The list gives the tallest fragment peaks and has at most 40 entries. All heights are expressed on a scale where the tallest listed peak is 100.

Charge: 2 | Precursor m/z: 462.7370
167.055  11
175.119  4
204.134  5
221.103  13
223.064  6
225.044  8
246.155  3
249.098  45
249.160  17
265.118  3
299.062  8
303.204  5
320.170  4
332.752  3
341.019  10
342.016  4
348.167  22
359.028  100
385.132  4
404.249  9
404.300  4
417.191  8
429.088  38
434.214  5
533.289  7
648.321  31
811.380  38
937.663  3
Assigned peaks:
* 811.380 = y7
* 648.321 = y6
* 249.160 = a2
* 404.249 = y4
* 533.289 = y5
* 303.204 = y3
Best candidate: IYDETGVK [99%]
Mods: none
Theoretical neutral mass: 923.4600 Da
Error: -0.6 ppm
Protein: Polyribonucleotide nucleotidyltransferase (pnp, O66593)
Protein positions: 580-587
Residues the ladder does not order: G6-K8

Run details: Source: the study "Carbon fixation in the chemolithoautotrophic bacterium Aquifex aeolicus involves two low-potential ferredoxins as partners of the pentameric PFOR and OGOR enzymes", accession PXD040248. Derived from Aquifex aeolicus. Sample details: strain: VF5; material: cells; medium: SME mineral medium with H2/CO2 and thiosulfate; time: late exponential phase; extract: soluble fraction. Digestion was done with trypsin. Mass spectrometer: Q Exactive. Fragmentation method: HCD.